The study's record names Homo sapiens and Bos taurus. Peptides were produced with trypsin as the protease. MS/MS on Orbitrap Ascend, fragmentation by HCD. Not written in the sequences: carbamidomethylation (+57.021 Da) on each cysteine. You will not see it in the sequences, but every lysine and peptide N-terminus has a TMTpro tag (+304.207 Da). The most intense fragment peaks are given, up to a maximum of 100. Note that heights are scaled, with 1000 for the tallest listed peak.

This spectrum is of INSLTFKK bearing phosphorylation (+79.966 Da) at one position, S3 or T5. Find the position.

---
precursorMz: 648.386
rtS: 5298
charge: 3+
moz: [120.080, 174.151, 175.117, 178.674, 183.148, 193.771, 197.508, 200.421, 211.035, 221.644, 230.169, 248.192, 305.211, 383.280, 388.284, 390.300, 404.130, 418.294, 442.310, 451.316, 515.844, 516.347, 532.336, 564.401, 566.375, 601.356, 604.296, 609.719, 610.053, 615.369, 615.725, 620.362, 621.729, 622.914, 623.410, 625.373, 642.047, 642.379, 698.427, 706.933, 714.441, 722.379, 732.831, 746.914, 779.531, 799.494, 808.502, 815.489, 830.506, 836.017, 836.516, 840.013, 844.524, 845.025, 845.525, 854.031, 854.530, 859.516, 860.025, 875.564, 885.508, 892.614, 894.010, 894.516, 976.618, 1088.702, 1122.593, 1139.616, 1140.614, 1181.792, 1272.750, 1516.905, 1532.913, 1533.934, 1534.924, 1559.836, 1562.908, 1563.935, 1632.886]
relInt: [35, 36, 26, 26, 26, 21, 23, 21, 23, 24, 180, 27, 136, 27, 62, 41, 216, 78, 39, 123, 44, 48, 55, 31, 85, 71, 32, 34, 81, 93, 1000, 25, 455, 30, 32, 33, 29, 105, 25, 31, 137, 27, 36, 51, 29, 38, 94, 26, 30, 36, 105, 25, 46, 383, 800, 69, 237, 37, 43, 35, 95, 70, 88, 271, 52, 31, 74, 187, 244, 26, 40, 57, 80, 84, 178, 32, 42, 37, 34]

Site = S3; peptide = INS[+79.9663]LTFKK. A fit to y4^2 at 566.375 and y5^2 at 622.914 is obtained with S3 and not with T5.

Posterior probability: 99%
Peak assignments:
mz,ion
120.08,F immonium
305.21,tag ion
390.30,a1
418.29,b1
442.31,y2^2
451.32,y1
515.84,y3^2
516.35,y3^2 M+1
532.34,b2
566.38,y4^2
601.36,b3-H3PO4
615.73,precursor-H3PO4^3
622.91,y5^2
623.41,y5^2 M+1
642.38,precursor-H2O^3
714.44,b4-H3PO4
746.91,b7^2
815.49,b5-H3PO4